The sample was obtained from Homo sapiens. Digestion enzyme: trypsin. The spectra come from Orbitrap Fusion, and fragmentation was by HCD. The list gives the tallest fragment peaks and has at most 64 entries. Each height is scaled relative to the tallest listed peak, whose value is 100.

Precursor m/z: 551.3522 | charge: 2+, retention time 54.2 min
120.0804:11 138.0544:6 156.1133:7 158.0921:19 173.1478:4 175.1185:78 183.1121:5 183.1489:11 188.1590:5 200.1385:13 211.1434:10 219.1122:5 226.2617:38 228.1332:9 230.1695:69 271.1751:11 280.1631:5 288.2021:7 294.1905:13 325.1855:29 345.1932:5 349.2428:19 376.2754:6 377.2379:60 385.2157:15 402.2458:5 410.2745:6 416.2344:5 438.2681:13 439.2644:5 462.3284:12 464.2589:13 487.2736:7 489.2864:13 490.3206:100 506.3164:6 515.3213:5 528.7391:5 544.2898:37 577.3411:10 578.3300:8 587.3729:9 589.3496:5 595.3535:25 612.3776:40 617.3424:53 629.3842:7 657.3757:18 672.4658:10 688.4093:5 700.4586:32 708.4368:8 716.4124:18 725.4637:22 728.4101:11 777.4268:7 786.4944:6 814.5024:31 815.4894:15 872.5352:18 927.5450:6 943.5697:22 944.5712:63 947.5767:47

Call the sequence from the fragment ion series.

At charge 2+, a precursor m/z of 551.3522 gives a neutral mass of 1100.690 Da.

Beginning at water plus a proton (19.018), read the y ions from the C-terminus:
y1 175.1185: +156.1007 = R
y2 288.2021: +113.0836 = L/I
y3 402.2458: +114.0437 = N
y5 612.3776: +210.1318 = a gap consistent with L/I + P
y6 725.4637: +113.0861 = L/I
Gap between the last y ion and the whole peptide (MH+): 376.23 = F with the terminal +229.16

b fragments, read from the N-terminus, starting with one proton (1.007):
b1 377.2379: +376.2306 = F with the terminal +229.16
b2 490.3206: +113.0827 = L/I
b3 587.3729: +97.0523 = P
b4 700.4586: +113.0857 = L/I
b5 814.5024: +114.0438 = N
Subtract the last b ion from the whole peptide (MH+, less water): 269.18 = a gap consistent with L/I + R

Peptide: (+229.16)-FLPLNIR | calculated mass: 1100.691 Da. These steps cannot tell L from I.

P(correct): 99%
Explained peaks: 120.08 immonium F; 158.09 y1-NH3; 175.12 y1; 183.15 int. LP-CO; 200.14 int. LN-CO; 211.14 int. LP; 228.13 int. LN; 230.17 cleaved tag; 271.18 y2-NH3; 288.20 y2; 325.19 int. PLN; 349.24 a1; 377.24 b1; 385.22 y3-NH3; 402.25 y3; 438.27 int. LPLN; 462.33 a2; 490.32 b2; 587.37 b3; 595.35 y5-NH3; 612.38 y5; 672.47 a4; 700.46 b4; 708.44 y6-NH3; 725.46 y6; 814.50 b5